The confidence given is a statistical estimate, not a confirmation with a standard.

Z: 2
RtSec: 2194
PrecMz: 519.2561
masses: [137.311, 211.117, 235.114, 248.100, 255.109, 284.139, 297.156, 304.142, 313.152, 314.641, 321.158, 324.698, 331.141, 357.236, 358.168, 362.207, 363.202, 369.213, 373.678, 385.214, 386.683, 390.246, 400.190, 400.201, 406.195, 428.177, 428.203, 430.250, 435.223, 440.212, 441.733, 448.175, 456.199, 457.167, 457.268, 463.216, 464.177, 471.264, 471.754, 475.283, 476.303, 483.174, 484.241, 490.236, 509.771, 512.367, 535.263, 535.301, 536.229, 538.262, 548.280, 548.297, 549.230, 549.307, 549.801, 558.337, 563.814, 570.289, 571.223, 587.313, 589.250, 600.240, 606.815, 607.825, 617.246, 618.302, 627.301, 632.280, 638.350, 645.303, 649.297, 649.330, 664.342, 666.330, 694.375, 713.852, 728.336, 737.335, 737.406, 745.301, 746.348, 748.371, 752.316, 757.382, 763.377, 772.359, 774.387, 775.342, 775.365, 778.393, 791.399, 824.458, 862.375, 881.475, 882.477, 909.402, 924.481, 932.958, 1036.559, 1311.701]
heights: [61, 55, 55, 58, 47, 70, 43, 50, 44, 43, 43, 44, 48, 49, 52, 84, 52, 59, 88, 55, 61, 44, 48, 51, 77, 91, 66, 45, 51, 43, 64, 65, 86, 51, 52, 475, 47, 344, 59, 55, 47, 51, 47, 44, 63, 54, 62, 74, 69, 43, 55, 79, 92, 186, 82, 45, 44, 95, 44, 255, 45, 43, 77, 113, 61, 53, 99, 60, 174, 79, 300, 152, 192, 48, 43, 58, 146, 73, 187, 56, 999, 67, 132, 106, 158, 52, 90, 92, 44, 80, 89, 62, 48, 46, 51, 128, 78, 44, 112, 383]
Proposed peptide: KYPWGDGSK (firm, 99%)
Calculated monoisotopic mass: 1036.4978 Da | Bond coverage: 4 of 8 | Source protein: Cytochrome c oxidase subunit 13, mitochondrial (cox13, O74471) | Position in protein: 106-114 | Measured neutral mass: 1036.498 Da | Order not fixed by the main ion series: K1-Y2, D6-K9
Annotated peaks: 406.195 = y4; 463.216 = y5; 649.297 = y6; 746.348 = y7; 373.678 = y7(2+); 728.336 = y7-H2O; 600.240 = internal PWGDGS

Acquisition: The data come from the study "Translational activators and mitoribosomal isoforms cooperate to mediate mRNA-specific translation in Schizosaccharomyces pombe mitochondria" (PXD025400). The sample originates from Schizosaccharomyces pombe 927. Experimental condition: material: mitochondria; extract: anti-cMyc immunoprecipitate. Digested with trypsin. MS instrument: timsTOF Pro.